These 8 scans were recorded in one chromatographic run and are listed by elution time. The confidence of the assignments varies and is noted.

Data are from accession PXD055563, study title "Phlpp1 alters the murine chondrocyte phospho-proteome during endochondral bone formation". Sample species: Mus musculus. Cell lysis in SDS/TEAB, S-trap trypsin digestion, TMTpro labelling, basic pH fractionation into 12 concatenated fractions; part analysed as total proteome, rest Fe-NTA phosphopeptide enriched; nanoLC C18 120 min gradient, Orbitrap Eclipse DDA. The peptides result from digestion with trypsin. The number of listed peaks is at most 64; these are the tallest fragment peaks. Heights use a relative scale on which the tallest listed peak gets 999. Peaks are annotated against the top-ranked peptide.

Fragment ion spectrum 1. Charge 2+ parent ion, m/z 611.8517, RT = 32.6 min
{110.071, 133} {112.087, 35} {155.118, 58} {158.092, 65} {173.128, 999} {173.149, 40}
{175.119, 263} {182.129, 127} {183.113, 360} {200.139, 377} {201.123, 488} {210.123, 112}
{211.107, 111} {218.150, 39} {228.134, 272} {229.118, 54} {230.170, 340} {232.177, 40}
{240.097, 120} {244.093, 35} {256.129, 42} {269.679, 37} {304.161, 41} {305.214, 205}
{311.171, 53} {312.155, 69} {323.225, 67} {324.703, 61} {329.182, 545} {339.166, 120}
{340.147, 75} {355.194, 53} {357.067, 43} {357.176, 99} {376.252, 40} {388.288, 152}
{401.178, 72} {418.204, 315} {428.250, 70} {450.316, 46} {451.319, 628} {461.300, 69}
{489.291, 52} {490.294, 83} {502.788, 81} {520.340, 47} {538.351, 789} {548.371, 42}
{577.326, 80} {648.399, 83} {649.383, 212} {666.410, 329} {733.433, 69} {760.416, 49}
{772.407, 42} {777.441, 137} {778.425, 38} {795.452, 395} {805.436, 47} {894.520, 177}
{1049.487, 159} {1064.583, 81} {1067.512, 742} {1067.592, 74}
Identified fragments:
- a2, 173.128
- b2-H2O, 183.113
- internal VQ-CO, 200.139
- b2, 201.123
- internal VE-H2O, 211.107
- internal VQ, 228.134
- internal VE, 229.118
- intact tag, 305.214
- b3-H2O, 311.171
- b3-NH3, 312.155
- b3, 329.182
- internal QVE-H2O, 339.166
- internal QVE, 357.176
- b4, 428.250
- y1, 451.319
- y6-H2O 2+, 502.788
- y2-H2O, 520.340
- y2, 538.351
- y3-H2O, 648.399
- y3-NH3, 649.383
- y3, 666.410
- y4-H2O, 777.441
- y4-NH3, 778.425
- y4, 795.452
- y5, 894.520
Possible peptides:
1. TVQVEQSK(tmtpro) | 0.99
Formula: C46[13C]7H92N12[15N]2O18
Mass error: -0.1 ppm

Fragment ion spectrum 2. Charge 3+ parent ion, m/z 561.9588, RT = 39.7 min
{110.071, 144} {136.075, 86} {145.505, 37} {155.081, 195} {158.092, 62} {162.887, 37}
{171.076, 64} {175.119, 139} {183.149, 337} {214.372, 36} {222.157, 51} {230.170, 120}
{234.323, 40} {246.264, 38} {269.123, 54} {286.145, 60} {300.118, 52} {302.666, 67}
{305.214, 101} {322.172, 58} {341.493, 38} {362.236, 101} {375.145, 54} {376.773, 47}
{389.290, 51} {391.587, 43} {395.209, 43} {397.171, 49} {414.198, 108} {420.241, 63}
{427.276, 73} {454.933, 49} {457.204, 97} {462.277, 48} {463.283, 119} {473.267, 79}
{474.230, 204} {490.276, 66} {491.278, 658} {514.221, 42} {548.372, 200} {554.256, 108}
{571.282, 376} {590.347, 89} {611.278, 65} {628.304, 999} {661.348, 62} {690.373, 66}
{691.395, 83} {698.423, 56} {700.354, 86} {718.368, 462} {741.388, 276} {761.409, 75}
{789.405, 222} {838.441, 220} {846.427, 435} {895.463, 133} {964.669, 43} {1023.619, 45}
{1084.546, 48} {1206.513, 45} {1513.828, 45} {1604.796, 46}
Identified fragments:
- internal GP, 155.081
- y1-NH3, 158.092
- internal P(ox)G, 171.076
- y1, 175.119
- y5 2+, 286.145
- internal EP(ox)G, 300.118
- intact tag, 305.214
- b1, 362.236
- internal PP(ox)GE, 397.171
- y4-NH3, 457.204
- a2, 463.283
- b2-H2O, 473.267
- y4, 474.230
- b2, 491.278
- y5-NH3, 554.256
- y5, 571.282
- y6-NH3, 611.278
- y6, 628.304
- b4, 661.348
- a5, 690.373
- b5-H2O, 700.354
- b5, 718.368
- y7, 741.388
- a6, 761.409
- b6, 789.405
- y8, 838.441
- b7, 846.427
- y9, 895.463
Possible peptides:
1. (tmtpro)-GEP(ox)GGAGPIGPP(ox)GER | 0.75

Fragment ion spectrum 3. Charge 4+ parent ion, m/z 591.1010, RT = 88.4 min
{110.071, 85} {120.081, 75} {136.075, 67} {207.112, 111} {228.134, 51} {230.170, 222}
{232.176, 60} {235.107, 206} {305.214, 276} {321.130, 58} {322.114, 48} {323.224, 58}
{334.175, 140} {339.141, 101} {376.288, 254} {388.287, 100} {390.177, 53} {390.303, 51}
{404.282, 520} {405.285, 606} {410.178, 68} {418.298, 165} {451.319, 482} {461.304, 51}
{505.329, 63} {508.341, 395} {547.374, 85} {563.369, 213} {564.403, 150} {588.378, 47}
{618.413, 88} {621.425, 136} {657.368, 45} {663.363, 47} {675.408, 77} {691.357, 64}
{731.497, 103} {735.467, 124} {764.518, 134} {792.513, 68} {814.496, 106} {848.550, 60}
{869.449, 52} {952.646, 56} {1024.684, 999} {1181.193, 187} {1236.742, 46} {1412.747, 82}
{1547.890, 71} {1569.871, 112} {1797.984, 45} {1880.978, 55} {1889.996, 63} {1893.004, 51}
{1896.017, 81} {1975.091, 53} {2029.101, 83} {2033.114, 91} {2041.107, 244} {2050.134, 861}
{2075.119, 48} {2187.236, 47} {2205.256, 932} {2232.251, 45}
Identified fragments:
- intact tag, 305.214
- y1, 451.319
- y2-NH3, 547.374
- y2, 564.403
- a4, 663.363
- b4, 691.357
- y4, 792.513
- precursor 2+, 1181.193
- b6, 1236.742
- b9, 1569.871
- b11, 1797.984
Possible peptides:
1. (tmtpro)-AEGEIK(tmtpro)VPDVELK(tmtpro) and a sodium ion in place of a proton (+21.982 Da), position not fixed by the fragments | 0.40

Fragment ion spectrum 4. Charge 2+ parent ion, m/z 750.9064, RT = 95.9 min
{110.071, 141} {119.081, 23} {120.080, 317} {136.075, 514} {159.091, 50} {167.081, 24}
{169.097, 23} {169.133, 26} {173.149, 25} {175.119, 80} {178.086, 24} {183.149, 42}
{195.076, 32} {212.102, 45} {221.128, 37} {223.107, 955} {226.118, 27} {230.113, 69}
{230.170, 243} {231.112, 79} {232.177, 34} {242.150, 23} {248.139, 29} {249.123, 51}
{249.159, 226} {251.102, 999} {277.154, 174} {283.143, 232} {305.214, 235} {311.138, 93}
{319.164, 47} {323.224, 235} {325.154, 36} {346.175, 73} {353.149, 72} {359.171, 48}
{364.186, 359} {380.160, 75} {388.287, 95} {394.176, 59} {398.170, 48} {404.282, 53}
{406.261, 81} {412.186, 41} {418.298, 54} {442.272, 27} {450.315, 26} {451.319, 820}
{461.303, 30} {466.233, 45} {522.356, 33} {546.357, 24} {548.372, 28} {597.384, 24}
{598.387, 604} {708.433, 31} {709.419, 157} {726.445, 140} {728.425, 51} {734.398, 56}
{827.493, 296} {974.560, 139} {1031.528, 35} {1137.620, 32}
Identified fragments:
- imm. F, 120.080
- imm. Y, 136.075
- internal TQ-H2O, 212.102
- internal FT-CO, 221.128
- a2, 223.107
- internal TQ, 230.113
- internal FT-H2O, 231.112
- internal FT, 249.123
- internal YL-CO, 249.159
- b2, 251.102
- internal YL, 277.154
- internal YF-CO, 283.143
- intact tag, 305.214
- internal YF, 311.138
- b3-H2O, 346.175
- b3, 364.186
- internal YFT-H2O, 394.176
- internal YFT, 412.186
- y1, 451.319
- y2, 598.387
- y3-H2O, 708.433
- y3-NH3, 709.419
- y3, 726.445
- y4, 827.493
- y5, 974.560
- y6, 1137.620
Possible peptides:
1. SYLYFTQFK(tmtpro) | 0.99
Formula: C68[13C]7H106N12[15N]2O18
Mass error: -0.2 ppm

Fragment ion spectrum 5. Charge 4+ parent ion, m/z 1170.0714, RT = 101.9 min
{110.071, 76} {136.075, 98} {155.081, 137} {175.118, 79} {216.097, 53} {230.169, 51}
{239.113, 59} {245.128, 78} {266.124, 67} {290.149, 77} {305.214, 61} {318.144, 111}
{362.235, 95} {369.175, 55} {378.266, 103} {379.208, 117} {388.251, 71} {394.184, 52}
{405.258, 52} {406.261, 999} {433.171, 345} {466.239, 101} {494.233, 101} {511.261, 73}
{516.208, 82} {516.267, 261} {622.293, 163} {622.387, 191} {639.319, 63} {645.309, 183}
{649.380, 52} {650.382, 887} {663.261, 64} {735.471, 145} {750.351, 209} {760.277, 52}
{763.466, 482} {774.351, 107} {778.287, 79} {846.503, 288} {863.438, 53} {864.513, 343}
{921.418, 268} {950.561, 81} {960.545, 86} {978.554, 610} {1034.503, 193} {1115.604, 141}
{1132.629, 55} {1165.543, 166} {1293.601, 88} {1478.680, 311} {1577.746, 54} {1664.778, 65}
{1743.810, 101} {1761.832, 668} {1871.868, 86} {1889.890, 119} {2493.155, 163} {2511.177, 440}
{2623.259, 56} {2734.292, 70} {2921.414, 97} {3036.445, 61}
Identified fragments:
- imm. H, 110.071
- imm. Y, 136.075
- internal PG, 155.081
- y1, 175.118
- internal TN, 216.097
- internal TH, 239.113
- internal PF, 245.128
- internal HQ, 266.124
- intact tag, 305.214
- internal PGY, 318.144
- a1, 378.266
- y3, 379.208
- internal HQQ, 394.184
- b1, 406.261
- internal PGYD, 433.171
- internal PGTTH, 494.233
- y4, 516.267
- internal PGTTHQ, 622.293
- a3, 622.387
- y5, 645.309
- b3, 650.382
- internal PGYDTE, 663.261
- a4, 735.471
- b4, 763.466
- y6, 774.351
- b5-H2O, 846.503
- b5, 864.513
- y7, 921.418
- a6, 950.561
- b6-H2O, 960.545
- b6, 978.554
- y8, 1034.503
- b8-NH3, 1115.604
- b8, 1132.629
- y9, 1165.543
- y10, 1293.601
- y12, 1478.680
- y13, 1577.746
- y14, 1664.778
- y15-H2O, 1743.810
- y15, 1761.832
- y16-H2O, 1871.868
- y16, 1889.890
- y22-H2O, 2493.155
- y22, 2511.177
- y24-H2O, 2734.292
Possible peptides:
1. (tmtpro)-TPFITNPGYDTEN(deam)GIQLPGTTHQQPSVGQQMIFEEHGFR | 0.85
Formula: C201[13C]7H311N53[15N]2O66S
Mass error: -0.0 ppm

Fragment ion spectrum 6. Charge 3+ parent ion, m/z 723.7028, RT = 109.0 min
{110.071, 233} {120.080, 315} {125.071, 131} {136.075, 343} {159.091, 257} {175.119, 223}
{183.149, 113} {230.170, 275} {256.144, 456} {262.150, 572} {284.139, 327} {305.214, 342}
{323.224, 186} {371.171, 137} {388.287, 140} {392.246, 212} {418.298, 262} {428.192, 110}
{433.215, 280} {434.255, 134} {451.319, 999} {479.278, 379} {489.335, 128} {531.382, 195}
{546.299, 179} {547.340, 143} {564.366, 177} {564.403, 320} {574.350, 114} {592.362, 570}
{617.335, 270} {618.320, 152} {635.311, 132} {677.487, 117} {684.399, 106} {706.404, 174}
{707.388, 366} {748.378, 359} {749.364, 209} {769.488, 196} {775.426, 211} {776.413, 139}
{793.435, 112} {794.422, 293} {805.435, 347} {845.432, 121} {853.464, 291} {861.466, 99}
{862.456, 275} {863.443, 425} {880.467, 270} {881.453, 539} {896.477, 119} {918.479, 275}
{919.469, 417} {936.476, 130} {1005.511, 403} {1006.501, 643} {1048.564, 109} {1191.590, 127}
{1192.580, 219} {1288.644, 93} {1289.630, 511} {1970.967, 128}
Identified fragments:
- imm. W, 159.091
- y1, 175.119
- y2, 262.150
- intact tag, 305.214
- internal SPW, 371.171
- b1, 392.246
- internal PWSG, 428.192
- y4, 433.215
- b2, 479.278
- y5, 546.299
- a3, 564.366
- b3-H2O, 574.350
- b3, 592.362
- y6, 617.335
- b4, 707.388
- y7, 748.378
- b5-H2O, 776.413
- b5, 794.422
- y8, 861.466
- b6-H2O, 863.443
- b6, 881.453
- y9, 918.479
- y10, 1005.511
- y11, 1191.590
- y12, 1288.644
Possible peptides:
1. (tmtpro)-SSLN(deam)SSPWSGLMALGNSR | 0.80

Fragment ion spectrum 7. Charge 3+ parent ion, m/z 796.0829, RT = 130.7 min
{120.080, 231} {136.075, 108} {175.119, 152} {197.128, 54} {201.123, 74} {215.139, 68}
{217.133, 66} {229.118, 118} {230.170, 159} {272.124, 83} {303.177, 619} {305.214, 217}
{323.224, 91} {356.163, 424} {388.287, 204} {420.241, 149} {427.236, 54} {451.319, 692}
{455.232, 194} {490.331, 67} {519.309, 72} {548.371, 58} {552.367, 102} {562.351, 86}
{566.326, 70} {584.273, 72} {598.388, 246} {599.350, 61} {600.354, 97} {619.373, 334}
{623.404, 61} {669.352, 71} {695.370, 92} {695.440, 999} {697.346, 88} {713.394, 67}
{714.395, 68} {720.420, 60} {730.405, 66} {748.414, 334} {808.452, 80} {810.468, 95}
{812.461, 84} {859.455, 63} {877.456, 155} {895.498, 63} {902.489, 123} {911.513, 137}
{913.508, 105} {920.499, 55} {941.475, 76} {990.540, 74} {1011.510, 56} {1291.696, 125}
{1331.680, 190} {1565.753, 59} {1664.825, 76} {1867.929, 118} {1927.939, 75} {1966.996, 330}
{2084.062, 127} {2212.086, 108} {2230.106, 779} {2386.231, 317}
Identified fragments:
- imm. F, 120.080
- y1, 175.119
- y2, 303.177
- intact tag, 305.214
- b1, 420.241
- b2, 519.309
- b5, 859.455
- y7, 877.456
- y11, 1291.696
- y16, 1867.929
- y17, 1966.996
- b16, 2084.062
- precursor, 2386.231
Possible peptides:
1. (tmtpro)-DVPWGVDSLITLAFQDQR with a sodium ion in place of a proton (+21.982 Da); the site is not settled | 0.40

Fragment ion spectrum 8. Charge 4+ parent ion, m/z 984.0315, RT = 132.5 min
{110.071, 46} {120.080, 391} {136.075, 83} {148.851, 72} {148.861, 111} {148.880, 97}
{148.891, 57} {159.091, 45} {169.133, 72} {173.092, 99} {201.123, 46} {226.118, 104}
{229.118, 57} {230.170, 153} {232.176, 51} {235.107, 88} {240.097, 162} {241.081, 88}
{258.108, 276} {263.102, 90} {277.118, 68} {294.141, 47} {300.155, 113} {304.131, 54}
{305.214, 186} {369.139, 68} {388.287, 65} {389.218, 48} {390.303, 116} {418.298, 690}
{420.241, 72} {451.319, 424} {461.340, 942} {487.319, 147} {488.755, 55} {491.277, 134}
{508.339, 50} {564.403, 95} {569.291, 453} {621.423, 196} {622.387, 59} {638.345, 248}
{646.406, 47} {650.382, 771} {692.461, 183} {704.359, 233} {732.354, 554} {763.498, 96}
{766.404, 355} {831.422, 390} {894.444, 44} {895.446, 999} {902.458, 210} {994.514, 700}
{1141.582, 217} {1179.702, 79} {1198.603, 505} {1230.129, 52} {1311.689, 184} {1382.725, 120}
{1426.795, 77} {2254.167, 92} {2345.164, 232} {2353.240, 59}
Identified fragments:
- imm. F, 120.080
- imm. Y, 136.075
- internal EV-CO, 201.123
- internal PQ, 226.118
- internal EV, 229.118
- internal YA, 235.107
- internal QE-H2O, 240.097
- internal QE, 258.108
- intact tag, 305.214
- internal FGLA, 389.218
- b1, 420.241
- y1, 451.319
- b2, 491.277
- y2, 564.403
- y3, 621.423
- b3, 638.345
- y4, 692.461
- y5, 763.498
- b4, 766.404
- b5, 895.446
- b6, 994.514
- b7, 1141.582
- y9, 1179.702
- b8, 1198.603
- b9, 1311.689
- b10, 1382.725
- y20, 2254.167
- b20, 2345.164
- y21, 2353.240
Possible peptides:
1. (tmtpro)-DAFQEVFGLAVVVGEAGQSNIAPQPVGYAAGLK(tmtpro) with a sodium ion in place of a proton (+21.982 Da); the site is not settled | 0.90